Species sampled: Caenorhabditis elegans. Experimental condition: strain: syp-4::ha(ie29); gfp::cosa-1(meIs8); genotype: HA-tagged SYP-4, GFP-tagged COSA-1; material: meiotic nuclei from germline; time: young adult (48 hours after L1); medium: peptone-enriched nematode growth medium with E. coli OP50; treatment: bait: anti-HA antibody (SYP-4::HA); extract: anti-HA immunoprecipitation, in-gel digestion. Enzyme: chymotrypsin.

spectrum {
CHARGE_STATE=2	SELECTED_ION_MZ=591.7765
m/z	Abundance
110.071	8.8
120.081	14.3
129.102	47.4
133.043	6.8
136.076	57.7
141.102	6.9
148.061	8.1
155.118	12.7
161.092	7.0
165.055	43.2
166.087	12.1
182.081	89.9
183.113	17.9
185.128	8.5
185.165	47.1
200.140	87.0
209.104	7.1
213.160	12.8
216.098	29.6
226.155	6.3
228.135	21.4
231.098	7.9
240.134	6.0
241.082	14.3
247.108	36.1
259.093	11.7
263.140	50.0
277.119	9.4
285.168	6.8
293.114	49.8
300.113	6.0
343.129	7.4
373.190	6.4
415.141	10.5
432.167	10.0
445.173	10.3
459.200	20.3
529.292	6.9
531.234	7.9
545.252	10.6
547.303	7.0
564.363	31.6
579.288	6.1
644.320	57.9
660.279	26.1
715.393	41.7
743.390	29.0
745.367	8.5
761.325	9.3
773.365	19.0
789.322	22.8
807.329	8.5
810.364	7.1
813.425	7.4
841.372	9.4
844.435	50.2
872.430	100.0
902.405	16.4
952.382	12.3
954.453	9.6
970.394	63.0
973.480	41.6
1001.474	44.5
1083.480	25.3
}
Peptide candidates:
* VLC(+57.02)RDVEEY - 99%
Formula: C50H79N13O18S; Monoisotopic mass: 1181.5387 Da; Mass error: -0.2 ppm; Source protein: Probable mitochondrial import inner membrane translocase subunit tin-44 (tin-44, O02161); Protein's organism: Caenorhabditis elegans; Measured neutral mass: 1181.538 Da
Assignments: 182.081 (y1); 810.364 (y6); 970.394 (y7); 1083.480 (y8); 213.160 (b2); 373.190 (b3); 529.292 (b4); 644.320 (b5); 743.390 (b6); 872.430 (b7); 1001.474 (b8); 293.114 (y2-H2O); 952.382 (y7-H2O); 185.165 (a2); 715.393 (a6); 844.435 (a7); 973.480 (a8); 231.098 (int. EE-CO); 241.082 (int. EE-H2O); 259.093 (int. EE); 432.167 (int. C(+57.02)RD); 531.234 (int. C(+57.02)RDV); 545.252 (int. LC(+57.02)RD); 133.043 (imm C(cam)); 136.076 (imm Y)